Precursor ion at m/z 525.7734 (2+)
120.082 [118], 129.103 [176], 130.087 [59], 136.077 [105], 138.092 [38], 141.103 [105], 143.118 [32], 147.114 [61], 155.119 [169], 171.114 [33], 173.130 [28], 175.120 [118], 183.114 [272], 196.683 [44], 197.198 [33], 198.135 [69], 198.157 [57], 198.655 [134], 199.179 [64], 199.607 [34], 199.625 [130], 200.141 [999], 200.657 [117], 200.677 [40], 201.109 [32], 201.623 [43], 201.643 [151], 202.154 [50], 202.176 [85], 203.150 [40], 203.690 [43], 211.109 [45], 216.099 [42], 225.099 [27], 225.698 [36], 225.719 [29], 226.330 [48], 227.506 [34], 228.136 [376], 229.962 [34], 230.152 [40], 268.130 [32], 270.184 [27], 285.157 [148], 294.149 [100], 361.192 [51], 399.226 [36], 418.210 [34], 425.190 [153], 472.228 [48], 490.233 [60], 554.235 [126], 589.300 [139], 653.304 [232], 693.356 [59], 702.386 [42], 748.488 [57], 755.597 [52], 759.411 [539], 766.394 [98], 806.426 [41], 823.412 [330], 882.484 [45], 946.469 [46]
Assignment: NLGLVEMM[Oxidation]K
Match probability: 95%
Calculated mass: 1049.5249 Da | Bonds covered: 7 of 8 | Residues whose order the peaks leave open: N1-L2
Peak labels: 129.10 -> y1-H2O; 130.09 -> y1-NH3; 143.12 -> int LG-CO; 147.11 -> y1; 171.11 -> int LG; 200.14 -> a2; 211.11 -> b2-NH3; 228.14 -> b2; 230.15 -> y2-CH4SO; 268.13 -> b3-NH3; 270.18 -> int GLV; 285.16 -> b3; 294.15 -> y2; 361.19 -> y3-CH4SO; 399.23 -> int GLVE; 425.19 -> y3; 490.23 -> y4-CH4SO; 554.24 -> y4; 653.30 -> y5; 702.39 -> y6-CH4SO; 759.41 -> y7-CH4SO; 766.39 -> y6; 823.41 -> y7

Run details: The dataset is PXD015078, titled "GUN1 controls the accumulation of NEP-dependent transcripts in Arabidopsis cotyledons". organism=Arabidopsis thaliana. Soluble proteins from ground 6 DAS seedlings in HEPES buffer, short SDS-PAGE, in-gel trypsin digestion; nanoLC on a 40 cm C18 column, 60 min gradient, Q Exactive HF DDA (top 30). Sample details: strain: Col-0; genotype: wild type; material: seedlings (cotyledons); treatment: lincomycin; time: 6 days after sowing; extract: soluble protein fraction. Peptides were generated by digestion with trypsin.